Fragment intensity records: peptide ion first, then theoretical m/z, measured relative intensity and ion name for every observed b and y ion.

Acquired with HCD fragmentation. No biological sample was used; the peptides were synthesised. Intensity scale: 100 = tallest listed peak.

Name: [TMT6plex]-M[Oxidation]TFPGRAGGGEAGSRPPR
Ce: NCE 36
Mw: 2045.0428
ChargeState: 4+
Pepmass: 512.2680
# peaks
175.119 : 21 y1
185.116 : 4 y3++
263.166 : 2 y4++
272.172 : 4 y2
306.682 : 2 y5++
335.193 : 1 y6++
369.224 : 36 y3
370.712 : 100 y7++
377.206 : 4 b1
423.225 : 2 y13+++
463.744 : 3 y9++
468.252 : 5 b6++
474.583 : 10 y15+++
478.253 : 12 b2
492.254 : 15 y10++
503.771 : 1 b7++
520.765 : 25 y11++
523.606 : 72 y16+++
532.281 : 2 b8++
556.284 : 38 y12++
557.289 : 33 y17+++
559.949 : 21 b15+++
589.303 : 6 b10++
625.322 : 11 b3
634.334 : 4 y13++
653.824 : 24 b11++
669.379 : 2 y6
689.343 : 4 b12++
711.371 : 5 y15++
717.854 : 4 b13++
761.370 : 2 b14++
784.906 : 3 y16++
835.430 : 4 y17++
//

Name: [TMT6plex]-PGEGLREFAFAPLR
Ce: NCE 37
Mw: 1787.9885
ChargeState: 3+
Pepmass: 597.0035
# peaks
175.119 : 100 y1
193.132 : 2 y3++
288.203 : 3 y2
384.244 : 5 b2
385.256 : 20 y3
420.250 : 22 b6++
456.293 : 17 y4
484.772 : 8 b7++
513.287 : 23 b3
553.809 : 2 y9++
558.306 : 5 b8++
570.308 : 22 b4
593.825 : 26 b9++
603.361 : 32 y5
610.351 : 1 y10++
638.862 : 41 y11++
667.359 : 42 b10++
674.398 : 24 y6
683.393 : 11 b5
702.877 : 67 b11++
703.383 : 60 y12++
731.894 : 6 y13++
751.404 : 16 b12++
807.946 : 27 b13++
821.467 : 17 y7
950.509 : 11 y8
1404.747 : 1 b11
//

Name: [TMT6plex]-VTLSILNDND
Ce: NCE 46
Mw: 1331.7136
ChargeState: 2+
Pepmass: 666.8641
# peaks
248.088 : 3 y2
329.239 : 33 b1
430.286 : 47 b2
543.370 : 45 b3
630.402 : 100 b4
743.486 : 13 b5
//

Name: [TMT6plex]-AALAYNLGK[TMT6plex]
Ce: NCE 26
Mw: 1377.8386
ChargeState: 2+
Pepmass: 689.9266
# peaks
301.207 : 60 b1
372.244 : 78 b2
376.276 : 35 y1
433.297 : 72 y2
485.328 : 97 b3
546.381 : 35 y3
556.366 : 92 b4
660.424 : 57 y4
719.429 : 50 b5
823.488 : 92 y5
833.472 : 43 b6
894.525 : 100 y6
946.556 : 46 b7
1003.577 : 20 b8
1007.609 : 50 y7
1078.646 : 59 y8
//

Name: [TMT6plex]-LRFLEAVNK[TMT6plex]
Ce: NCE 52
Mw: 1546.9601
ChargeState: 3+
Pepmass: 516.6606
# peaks
250.181 : 95 b2++
323.716 : 19 b3++
343.254 : 86 b1
376.276 : 77 y1
380.258 : 19 b4++
444.779 : 70 b5++
480.297 : 14 b6++
490.319 : 100 y2
499.355 : 23 b2
589.387 : 21 y3
646.424 : 9 b3
660.424 : 16 y4
759.508 : 9 b4
789.467 : 5 y5
888.550 : 40 b5
959.588 : 9 b6
//

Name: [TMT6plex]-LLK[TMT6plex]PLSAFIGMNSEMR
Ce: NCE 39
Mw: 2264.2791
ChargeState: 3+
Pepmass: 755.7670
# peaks
175.119 : 45 y1
306.159 : 84 y2
343.254 : 62 b1
407.302 : 100 b3++
435.202 : 4 y3
455.828 : 9 b4++
456.338 : 48 b2
512.370 : 44 b5++
522.234 : 8 y4
555.886 : 74 b6++
591.405 : 91 b7++
636.277 : 13 y5
664.939 : 94 b8++
721.481 : 34 b9++
749.992 : 57 b10++
767.317 : 6 y6
813.596 : 16 b3
815.512 : 10 b11++
824.339 : 65 y7
872.533 : 14 b12++
905.481 : 21 y14++
916.049 : 4 b13++
937.423 : 34 y8
962.023 : 20 y15++
980.571 : 10 b14++
1046.091 : 9 b15++
1084.491 : 26 y9
1155.529 : 20 y10
1181.802 : 4 b7
1242.561 : 28 y11
1355.645 : 6 y12
1452.697 : 79 y13
//

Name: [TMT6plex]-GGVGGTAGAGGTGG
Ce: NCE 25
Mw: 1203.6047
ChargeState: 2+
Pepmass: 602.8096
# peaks
133.061 : 7 y2
234.108 : 22 y3
291.130 : 8 y4
348.151 : 20 y5
419.188 : 12 y6
443.282 : 14 b3
476.210 : 23 y7
658.372 : 26 b6
729.409 : 57 b7
786.431 : 54 b8
857.468 : 100 b9
914.489 : 47 b10
971.511 : 31 b11
//

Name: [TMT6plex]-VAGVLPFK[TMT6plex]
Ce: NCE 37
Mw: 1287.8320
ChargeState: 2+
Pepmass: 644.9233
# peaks
329.239 : 46 b1
376.276 : 62 y1
400.276 : 24 b2
457.297 : 27 b3
523.344 : 8 y2
556.366 : 54 b4
620.397 : 100 y3
669.450 : 57 b5
733.481 : 28 y4
832.549 : 5 y5
889.571 : 17 y6
913.571 : 9 b7
960.608 : 27 y7
//

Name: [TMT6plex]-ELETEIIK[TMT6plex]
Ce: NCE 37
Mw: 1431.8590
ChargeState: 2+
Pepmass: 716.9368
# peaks
359.213 : 80 b1
376.276 : 81 y1
472.297 : 35 b2
489.360 : 52 y2
601.339 : 54 b3
602.444 : 35 y3
702.387 : 27 b4
731.486 : 19 y4
831.430 : 100 b5
832.534 : 24 y5
944.514 : 61 b6
961.577 : 21 y6
1057.598 : 27 b7
1074.661 : 24 y7
//

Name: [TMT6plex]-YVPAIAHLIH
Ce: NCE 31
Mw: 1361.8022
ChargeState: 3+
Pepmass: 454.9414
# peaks
156.077 : 34 y1
260.156 : 24 y4++
269.161 : 19 y2
295.674 : 23 y5++
352.216 : 7 y6++
382.245 : 14 y3
393.234 : 23 b1
436.261 : 11 y8++
491.290 : 21 b7++
492.302 : 97 b2
519.304 : 21 y4
547.832 : 10 b8++
589.355 : 3 b3
590.341 : 31 y5
604.374 : 3 b9++
660.392 : 100 b4
703.425 : 8 y6
773.476 : 15 b5
774.462 : 11 y7
844.513 : 16 b6
871.515 : 2 y8
//

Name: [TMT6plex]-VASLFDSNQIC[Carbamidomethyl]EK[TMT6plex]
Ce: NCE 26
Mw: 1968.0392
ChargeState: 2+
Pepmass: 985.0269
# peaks
329.239 : 67 b1
376.276 : 33 y1
400.276 : 33 b2
487.308 : 33 b3
600.392 : 33 b4
665.349 : 67 y3
862.487 : 100 b6
1107.567 : 100 y7
1369.662 : 33 y9
//

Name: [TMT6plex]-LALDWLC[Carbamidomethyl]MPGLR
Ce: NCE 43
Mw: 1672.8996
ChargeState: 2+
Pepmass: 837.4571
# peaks
175.119 : 49 y1
288.203 : 4 y2
343.254 : 74 b1
414.291 : 57 b2
442.277 : 47 y4
527.375 : 21 b3
573.318 : 12 y5
642.402 : 100 b4
733.348 : 12 y6
828.482 : 33 b5
846.432 : 11 y7
941.566 : 21 b6
1032.512 : 70 y8
1101.596 : 7 b7
1147.539 : 11 y9
1260.623 : 7 y10
1331.660 : 12 y11
//